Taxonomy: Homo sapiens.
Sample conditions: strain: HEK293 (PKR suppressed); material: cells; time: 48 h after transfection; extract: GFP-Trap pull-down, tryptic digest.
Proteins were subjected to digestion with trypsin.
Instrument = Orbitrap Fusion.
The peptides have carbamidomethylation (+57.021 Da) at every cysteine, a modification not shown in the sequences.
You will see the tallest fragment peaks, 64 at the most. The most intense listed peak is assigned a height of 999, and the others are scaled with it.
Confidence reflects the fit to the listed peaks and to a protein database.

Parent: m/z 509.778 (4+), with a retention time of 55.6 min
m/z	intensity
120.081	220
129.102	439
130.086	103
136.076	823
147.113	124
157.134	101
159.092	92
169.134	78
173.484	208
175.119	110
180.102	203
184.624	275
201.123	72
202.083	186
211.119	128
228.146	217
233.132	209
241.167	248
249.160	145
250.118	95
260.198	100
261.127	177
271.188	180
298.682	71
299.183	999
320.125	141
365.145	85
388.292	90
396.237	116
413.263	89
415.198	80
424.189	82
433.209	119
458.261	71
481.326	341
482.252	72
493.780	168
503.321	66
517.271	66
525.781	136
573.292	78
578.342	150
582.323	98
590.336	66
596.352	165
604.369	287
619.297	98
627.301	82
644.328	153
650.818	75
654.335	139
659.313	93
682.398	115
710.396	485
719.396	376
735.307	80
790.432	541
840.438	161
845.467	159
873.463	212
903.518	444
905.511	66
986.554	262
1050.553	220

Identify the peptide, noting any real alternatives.
ARAPISNYIM(ox)LADTDKIK, probability 99%

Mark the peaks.
129.102: y(1)-H2O
130.086: y(1)-NH3
136.076: immonium Y
147.113: y(1)
201.123: int. IS
202.083: int. SN
211.119: b(2)-NH3
228.146: b(2)
233.132: int. IM(ox)-CO
260.198: y(2)
261.127: int. IM(ox)
271.188: a(3)
298.682: b(6)^2
299.183: b(3)
365.145: int. SNY
388.292: y(3)
396.237: b(4)
424.189: int. YIM(ox)
458.261: int. TDKI
493.780: b(9)^2
503.321: y(4)
517.271: y(9)-NH3^2
525.781: y(9)^2
578.342: b(6)-H2O
582.323: y(10)^2
596.352: b(6)
604.369: y(5)
682.398: a(7)
710.396: b(7)
719.396: y(6)
790.432: y(7)
845.467: a(8)
873.463: b(8)
903.518: y(8)
986.554: b(9)
1050.553: y(9)

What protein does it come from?
Endoribonuclease Dicer (DICER1, Q9UPY3), residues 553 to 570.

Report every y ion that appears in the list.
y1, y2, y3, y4, y5, y6, y7, y8, y9 and y10.

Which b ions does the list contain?
b2, b3, b4, b6, b7, b8 and b9.

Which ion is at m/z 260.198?
The peak at m/z 260.198 comes from y(2), that is, the last 2 residues (IK), charge 1+.